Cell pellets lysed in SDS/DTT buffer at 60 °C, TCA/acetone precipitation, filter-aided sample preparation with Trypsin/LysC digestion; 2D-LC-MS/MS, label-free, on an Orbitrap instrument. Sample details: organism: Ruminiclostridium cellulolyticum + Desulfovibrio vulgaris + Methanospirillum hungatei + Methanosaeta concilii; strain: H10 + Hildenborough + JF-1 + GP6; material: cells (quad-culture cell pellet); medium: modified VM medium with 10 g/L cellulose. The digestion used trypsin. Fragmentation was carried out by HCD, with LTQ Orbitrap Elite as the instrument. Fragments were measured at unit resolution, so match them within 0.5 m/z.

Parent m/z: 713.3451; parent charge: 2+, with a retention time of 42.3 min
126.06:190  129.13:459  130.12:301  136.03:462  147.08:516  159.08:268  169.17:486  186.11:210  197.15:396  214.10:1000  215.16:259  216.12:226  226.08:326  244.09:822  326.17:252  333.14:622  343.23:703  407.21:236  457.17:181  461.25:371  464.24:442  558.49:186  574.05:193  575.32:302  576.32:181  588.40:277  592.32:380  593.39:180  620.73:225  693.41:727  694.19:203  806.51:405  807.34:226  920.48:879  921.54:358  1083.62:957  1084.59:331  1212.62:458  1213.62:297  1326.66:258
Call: VNEYNLTQMWK (prob. 99%)
Modified residues: none
Monoisotopic mass: 1424.6758 Da
Precursor mass error: -0.1 ppm
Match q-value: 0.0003
Organism: Ruminiclostridium cellulolyticum
Measured neutral mass: 1424.676 Da
Peak identities: 147.08 = y1, 333.14 = y2, 464.24 = y3, 592.32 = y4, 693.41 = y5, 806.51 = y6, 920.48 = y7, 1083.62 = y8, 1212.62 = y9, 1326.66 = y10, 214.10 = b2, 343.23 = b3, 129.13 = y1-H2O, 575.32 = y4-NH3, 197.15 = b2-NH3, 326.17 = b3-NH3, 186.11 = a2, 136.03 = immonium Y, 159.08 = immonium W, 593.39 = y4 iso1, 807.34 = y6 iso1, 921.54 = y7 iso1, 1084.59 = y8 iso1, 1213.62 = y9 iso1